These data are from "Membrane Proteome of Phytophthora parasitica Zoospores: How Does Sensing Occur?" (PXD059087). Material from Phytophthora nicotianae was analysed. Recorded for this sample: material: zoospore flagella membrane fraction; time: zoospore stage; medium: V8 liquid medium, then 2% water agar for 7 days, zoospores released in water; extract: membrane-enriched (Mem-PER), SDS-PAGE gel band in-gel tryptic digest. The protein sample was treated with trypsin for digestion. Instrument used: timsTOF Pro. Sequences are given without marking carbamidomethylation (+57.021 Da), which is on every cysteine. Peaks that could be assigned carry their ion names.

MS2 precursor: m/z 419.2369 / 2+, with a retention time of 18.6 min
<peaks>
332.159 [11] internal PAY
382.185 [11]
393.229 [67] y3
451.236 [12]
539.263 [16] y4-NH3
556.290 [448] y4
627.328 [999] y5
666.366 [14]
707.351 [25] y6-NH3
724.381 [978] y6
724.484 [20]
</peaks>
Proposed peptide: IPAYFAR (confident)
Mods: none | Calculated mass: 836.4545 Da | Mass error: +5.7 ppm | Intensity explained: 98% | Neutral mass: 836.459 Da | Residues the ladder does not order: F5-R7